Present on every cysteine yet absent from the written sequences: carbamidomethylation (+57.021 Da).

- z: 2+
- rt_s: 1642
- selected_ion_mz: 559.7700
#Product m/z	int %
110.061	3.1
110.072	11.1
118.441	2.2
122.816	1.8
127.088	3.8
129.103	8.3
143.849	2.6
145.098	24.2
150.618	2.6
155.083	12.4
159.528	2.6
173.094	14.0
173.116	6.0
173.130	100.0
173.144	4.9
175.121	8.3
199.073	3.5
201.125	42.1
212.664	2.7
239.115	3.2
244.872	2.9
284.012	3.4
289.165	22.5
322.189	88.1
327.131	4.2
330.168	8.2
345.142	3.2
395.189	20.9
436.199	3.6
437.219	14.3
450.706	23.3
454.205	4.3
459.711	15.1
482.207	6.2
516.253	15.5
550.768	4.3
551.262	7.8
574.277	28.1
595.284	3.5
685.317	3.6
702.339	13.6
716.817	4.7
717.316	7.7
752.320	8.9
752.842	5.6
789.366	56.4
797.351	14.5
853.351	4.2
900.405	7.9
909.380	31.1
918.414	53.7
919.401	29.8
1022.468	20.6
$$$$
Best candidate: SLESQHDFR, probability 0.99
Modifications: none
Formula: C47H71N15O17
Theoretical neutral mass: 1117.5152 Da
Precursor error: +9.1 ppm
Bond coverage: 8 of 8
Protein match: Anoctamin-6 (ANO6, Q4KMQ2)
Organism: Homo sapiens
Order not fixed by the main ion series: none
Matched peaks:
175.121	y1
322.189	y2
437.219	y3
574.277	y4
702.339	y5
789.366	y6
395.189	y6(2+)
918.414	y7
459.711	y7(2+)
516.253	y8(2+)
201.125	b2
330.168	b3
797.351	b7
685.317	y5-NH3
900.405	y7-H2O
450.706	y7-H2O(2+)
173.130	a2
550.768	p-H2O(2+)
551.262	p-NH3(2+)
327.131	ESQ-H2O internal
345.142	ESQ internal
482.207	ESQH internal
110.072	imm(H)

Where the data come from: Organism of origin: Homo sapiens. Fragment ions were generated by HCD.